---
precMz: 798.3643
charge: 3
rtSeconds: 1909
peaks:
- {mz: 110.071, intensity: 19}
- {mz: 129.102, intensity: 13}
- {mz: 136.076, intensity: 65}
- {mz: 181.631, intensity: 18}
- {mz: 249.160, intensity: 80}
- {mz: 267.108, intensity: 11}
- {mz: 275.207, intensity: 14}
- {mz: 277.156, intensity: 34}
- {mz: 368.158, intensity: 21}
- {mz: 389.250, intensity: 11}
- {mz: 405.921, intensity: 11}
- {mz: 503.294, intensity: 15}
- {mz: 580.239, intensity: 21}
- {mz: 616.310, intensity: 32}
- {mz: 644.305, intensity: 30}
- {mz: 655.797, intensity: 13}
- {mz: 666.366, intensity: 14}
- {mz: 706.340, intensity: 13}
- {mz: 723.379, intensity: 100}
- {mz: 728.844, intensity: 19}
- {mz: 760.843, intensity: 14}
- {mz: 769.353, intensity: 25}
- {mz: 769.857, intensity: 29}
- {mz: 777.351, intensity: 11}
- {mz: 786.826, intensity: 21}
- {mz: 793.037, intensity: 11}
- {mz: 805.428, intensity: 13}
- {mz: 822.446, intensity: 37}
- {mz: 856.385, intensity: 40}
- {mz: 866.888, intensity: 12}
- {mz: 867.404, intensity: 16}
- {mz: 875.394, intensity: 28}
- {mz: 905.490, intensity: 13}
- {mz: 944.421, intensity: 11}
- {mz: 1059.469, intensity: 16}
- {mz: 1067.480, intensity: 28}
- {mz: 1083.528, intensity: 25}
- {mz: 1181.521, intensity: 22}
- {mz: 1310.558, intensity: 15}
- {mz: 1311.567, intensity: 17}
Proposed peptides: {"YLTEHPDPNNENM(+15.99)VGYNNKK": "99%"}
Modifications: oxidation on M13 | Formula: C102H153N29O36S | Theoretical neutral mass: 2392.0754 Da | Error: -1.8 ppm | Share of listed intensity explained: 81% | Backbone bonds with an ion: 12 of 19 | Precursor neutral mass: 2392.071 Da | Order taken from the database: Y1-L2, T3-H5, P6-D7, P8-N9, N12-M13
What each peak is: [(275.207, "y2"), (389.250, "y3"), (503.294, "y4"), (666.366, "y5"), (723.379, "y6"), (822.446, "y7"), (1083.528, "y9"), (769.353, "y13++"), (875.394, "y15++"), (277.156, "b2"), (644.305, "b5"), (856.385, "b7"), (1067.480, "b9"), (1181.521, "b10"), (1310.558, "b11"), (129.102, "y1-H2O"), (805.428, "y7-NH3"), (905.490, "y8-CH4SO"), (760.843, "y13-NH3++"), (866.888, "y15-NH3++"), (249.160, "a2"), (616.310, "a5"), (267.108, "EH internal"), (368.158, "TEH internal"), (110.071, "imm(H)"), (136.076, "imm(Y)"), (769.857, "y13++ iso1"), (1311.567, "b11 iso1")]

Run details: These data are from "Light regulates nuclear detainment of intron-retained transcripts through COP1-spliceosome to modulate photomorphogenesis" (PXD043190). Sample species: Arabidopsis thaliana. Conditions of this sample: genotype: DCS3 overexpression (HA tag); treatment: immunoprecipitation bait DCS3 (HA tag). Proteins were subjected to digestion with trypsin. Peptides were fragmented with HCD and the spectra were recorded on Orbitrap Fusion.